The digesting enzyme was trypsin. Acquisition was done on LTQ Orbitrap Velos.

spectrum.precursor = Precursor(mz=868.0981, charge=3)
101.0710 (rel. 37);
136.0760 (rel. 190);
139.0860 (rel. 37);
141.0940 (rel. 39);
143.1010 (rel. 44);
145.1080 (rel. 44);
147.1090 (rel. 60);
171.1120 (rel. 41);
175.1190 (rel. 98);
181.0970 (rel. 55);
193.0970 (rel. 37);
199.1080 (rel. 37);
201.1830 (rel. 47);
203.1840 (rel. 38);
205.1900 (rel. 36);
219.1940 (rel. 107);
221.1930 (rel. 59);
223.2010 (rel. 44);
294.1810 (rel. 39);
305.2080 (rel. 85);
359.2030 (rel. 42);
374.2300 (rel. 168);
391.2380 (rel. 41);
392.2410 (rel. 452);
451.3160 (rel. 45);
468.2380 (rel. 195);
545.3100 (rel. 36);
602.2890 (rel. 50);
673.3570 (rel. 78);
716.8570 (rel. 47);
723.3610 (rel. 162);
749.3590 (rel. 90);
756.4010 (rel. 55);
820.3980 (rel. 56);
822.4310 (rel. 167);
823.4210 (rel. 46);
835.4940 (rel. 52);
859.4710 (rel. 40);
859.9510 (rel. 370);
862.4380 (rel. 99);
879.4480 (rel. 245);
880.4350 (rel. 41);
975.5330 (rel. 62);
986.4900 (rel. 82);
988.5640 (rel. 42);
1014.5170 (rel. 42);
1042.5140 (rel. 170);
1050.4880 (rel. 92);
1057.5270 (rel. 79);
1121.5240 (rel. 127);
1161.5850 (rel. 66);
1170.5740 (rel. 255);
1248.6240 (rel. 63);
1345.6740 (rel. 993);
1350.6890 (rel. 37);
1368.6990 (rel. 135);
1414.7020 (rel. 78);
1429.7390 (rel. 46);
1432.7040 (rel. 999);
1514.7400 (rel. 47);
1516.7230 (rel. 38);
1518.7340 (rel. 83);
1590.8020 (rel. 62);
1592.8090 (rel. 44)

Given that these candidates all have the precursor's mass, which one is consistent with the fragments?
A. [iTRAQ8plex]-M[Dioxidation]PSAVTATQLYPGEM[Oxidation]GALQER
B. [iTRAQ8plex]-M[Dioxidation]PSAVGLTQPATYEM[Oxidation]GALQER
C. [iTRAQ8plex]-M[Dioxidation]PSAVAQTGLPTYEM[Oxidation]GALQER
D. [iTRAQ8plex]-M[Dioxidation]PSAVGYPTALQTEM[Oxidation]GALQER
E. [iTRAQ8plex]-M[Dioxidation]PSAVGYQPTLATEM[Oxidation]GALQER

(E)

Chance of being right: 90%
Annotated peaks: 101.0710: Q immonium; 136.0760: Y immonium; 171.1120: internal-AV; 175.1190: y1; 181.0970: internal-PT-H2O; 199.1080: internal-PT; 468.2380: b1; 545.3100: y4; 673.3570: y6; 716.8570: y13^2; 723.3610: b4; 756.4010: y7-CH4SO; 820.3980: y7; 822.4310: b5; 879.4480: b6; 986.4900: y9-CH4SO; 1014.5170: a7; 1042.5140: b7; 1050.4880: y9; 1057.5270: y10-CH4SO; 1121.5240: y10; 1170.5740: b8; 1414.7020: y13-H2O; 1432.7040: y13